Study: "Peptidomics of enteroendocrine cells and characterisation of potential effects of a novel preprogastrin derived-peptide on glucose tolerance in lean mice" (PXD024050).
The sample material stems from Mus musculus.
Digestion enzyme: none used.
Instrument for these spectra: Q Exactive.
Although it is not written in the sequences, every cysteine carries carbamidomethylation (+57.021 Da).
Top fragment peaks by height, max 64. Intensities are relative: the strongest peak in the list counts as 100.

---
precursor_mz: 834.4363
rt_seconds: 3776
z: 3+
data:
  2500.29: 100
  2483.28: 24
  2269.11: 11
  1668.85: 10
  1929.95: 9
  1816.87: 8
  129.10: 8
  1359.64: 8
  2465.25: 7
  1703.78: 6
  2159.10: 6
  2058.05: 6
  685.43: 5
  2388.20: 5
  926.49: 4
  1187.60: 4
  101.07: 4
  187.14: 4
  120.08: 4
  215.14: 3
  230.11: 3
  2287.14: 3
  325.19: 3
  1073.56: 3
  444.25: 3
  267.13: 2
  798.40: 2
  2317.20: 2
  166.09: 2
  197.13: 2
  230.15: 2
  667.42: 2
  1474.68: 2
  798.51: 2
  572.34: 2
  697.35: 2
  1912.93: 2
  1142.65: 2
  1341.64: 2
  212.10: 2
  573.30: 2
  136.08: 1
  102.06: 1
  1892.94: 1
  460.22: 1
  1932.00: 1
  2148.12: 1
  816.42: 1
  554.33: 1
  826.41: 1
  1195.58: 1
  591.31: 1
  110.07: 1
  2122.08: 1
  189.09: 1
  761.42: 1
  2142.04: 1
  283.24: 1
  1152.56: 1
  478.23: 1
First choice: LTQTKIITQDGDNFKTKTNSTF - 0.99
PTMs: none
Chemical formula: C109H177N29O38
Precursor mass error: +2.5 ppm
Matched intensity: 40%
Bond coverage: 17 of 21
Source protein: Retinol-binding protein 2 (Rbp2, Q08652)
Position in protein: 37-58
Order not shown by the fragments: T8-Q9, G11-D12, K17-N19
Interpreted peaks:
  1929.95 y17+
  1816.87 y16+
  1359.64 y12+
  1703.78 y15+
  2159.10 y19+
  2058.05 y18+
  685.43 b6+
  2388.20 y21+
  926.49 y8+
  1187.60 y10+
  101.07 immonium Q
  187.14 a2+
  120.08 immonium F
  215.14 b2+
  230.11 int TQ
  2287.14 y20+
  325.19 b3-H2O+
  1073.56 y9+
  444.25 b4+
  267.13 y2+
  798.40 y7+
  166.09 y1+
  197.13 b2-H2O+
  230.15 int TK
  667.42 b6-H2O+
  1474.68 y13+
  798.51 b7+
  572.34 b5+
  697.35 y6+
  1912.93 y17-NH3+
  1142.65 b10+
  1341.64 y12-H2O+
  212.10 int TQ-H2O
  2148.12 b19+
  554.33 b5-H2O+
  189.09 int ST